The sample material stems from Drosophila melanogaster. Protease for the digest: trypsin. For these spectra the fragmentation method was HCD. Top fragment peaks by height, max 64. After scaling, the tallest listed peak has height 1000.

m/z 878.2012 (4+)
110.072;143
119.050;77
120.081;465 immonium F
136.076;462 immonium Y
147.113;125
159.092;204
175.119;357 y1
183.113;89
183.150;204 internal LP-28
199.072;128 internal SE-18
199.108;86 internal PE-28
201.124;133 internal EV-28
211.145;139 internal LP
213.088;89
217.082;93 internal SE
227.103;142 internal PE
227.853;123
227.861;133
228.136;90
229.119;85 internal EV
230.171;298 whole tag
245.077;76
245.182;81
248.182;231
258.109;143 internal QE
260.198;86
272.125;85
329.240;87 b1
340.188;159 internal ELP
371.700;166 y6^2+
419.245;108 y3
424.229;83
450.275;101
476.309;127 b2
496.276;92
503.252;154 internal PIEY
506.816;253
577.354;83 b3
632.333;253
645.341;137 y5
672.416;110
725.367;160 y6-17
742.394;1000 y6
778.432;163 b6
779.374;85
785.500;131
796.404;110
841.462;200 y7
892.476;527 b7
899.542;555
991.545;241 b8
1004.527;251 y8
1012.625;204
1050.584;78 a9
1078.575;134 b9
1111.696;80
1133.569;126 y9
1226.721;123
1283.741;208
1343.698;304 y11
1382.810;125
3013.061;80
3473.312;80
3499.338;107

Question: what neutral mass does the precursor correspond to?
That works out to 3508.776 Da: (m/z − 1.00728) × 4.

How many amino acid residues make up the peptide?
30 amino acid residues.

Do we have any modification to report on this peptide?
Yes. The peptide carries the following: a TMT 6/10/11-plex tag on the N-terminus.

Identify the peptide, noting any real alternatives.
[TMT6plex]-VFTGSGNVSQGAQEVFSELPIEYVPPEMLR - high, 99%

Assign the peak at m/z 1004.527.
The annotation at m/z 1004.527 is y8, which stands for the last 8 residues (YVPPEMLR), charge 1+.

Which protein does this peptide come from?
Alpha-aminoadipic semialdehyde synthase, mitochondrial (BEST:CK02318, Q6NP53), residues 254 to 283 (shared; other genes: 1).

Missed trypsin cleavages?
Zero.